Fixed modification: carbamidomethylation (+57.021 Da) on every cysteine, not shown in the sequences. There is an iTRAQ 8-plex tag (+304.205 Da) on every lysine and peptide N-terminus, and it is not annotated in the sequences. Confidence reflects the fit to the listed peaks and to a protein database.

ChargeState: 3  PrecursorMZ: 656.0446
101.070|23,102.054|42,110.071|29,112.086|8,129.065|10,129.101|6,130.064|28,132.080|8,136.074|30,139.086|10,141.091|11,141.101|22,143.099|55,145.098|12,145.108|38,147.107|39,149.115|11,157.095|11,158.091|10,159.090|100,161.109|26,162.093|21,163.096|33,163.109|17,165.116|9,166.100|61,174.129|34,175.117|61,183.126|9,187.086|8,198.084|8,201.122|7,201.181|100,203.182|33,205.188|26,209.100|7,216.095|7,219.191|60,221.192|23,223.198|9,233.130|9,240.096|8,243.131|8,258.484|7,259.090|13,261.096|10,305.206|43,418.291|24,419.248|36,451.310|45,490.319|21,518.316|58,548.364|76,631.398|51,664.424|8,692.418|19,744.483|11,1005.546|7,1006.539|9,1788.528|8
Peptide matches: {"NVIIEQSWGSPK": "99%"}
Mods: only the fixed ones
Molecular formula: C75[13C]14H144N22[15N]2O25
Calculated mass: 1965.1145 Da
Error: -1.3 ppm
Explained intensity: 34%
Bonds covered: 7 of 11
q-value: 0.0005
Observed mass: 1965.112 Da
Residues whose order the peaks leave open: E5-W8, G9-S10
Identified fragments:
451.31	y1
548.36	y2
692.42	y4
419.25	b1
518.32	b2
631.40	b3
744.48	b4
490.32	a2
101.07	Imm-Q
102.05	Imm-E
159.09	Imm-W
305.21	cleaved tag

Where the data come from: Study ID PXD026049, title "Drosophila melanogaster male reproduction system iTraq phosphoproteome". Taxonomy: Drosophila melanogaster. The sample: material: male reproductive system (testis, accessory gland, ejaculatory duct, ejaculatory bulb); extract: TiO2 phosphopeptide enrichment; mixed conditions: Wolbachia wMel-infected and uninfected males, 3 replicates each. The peptides come from proteins digested with trypsin. Acquired on Q Exactive HF with HCD.